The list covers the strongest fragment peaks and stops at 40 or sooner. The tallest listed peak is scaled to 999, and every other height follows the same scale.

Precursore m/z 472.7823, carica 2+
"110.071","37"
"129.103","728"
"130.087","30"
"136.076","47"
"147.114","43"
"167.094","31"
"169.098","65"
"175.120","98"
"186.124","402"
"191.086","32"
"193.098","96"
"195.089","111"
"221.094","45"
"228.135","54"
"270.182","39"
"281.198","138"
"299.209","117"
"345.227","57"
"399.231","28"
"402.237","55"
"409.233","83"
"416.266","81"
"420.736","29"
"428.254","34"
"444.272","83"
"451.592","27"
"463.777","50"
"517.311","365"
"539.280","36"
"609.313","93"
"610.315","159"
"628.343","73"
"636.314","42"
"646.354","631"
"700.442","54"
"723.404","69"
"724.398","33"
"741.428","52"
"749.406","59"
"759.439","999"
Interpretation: GKLETAGLR
Est. probability: 99%
Not ruled out: none
Elemental formula: C40H73N13O13 | Calculated mass: 943.5451 Da | Mass error: +5.3 ppm | Cleavages seen: 7 of 8 | Protein: SPOR domain-containing protein (DVU_1247, Q72CN6) | Residues: 209-217 | Taxon: Nitratidesulfovibrio vulgaris | Precursor neutral mass: 943.550 Da
What each peak is: 175.12 y1 +R | 345.23 y3 +GL | 416.27 y4 +A | 517.31 y5 +T | 646.35 y6 +E | 759.44 y7 +L | 444.27 y8^2 +K | 186.12 b2 +GK | 299.21 b3 +L | 428.25 b4 +E | 628.34 y6-18 | 741.43 y7-18 | 169.10 b2-17 | 281.20 b3-18 | 463.78 precursor-18^2

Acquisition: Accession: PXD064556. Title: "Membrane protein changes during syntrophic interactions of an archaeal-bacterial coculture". Species listed for the study: Nitratidesulfovibrio vulgaris str. Hildenborough and Methanococcus maripaludis S2. Proteins were cut into peptides with trypsin. MS2 spectra: HCD, acquired on Orbitrap Exploris 480.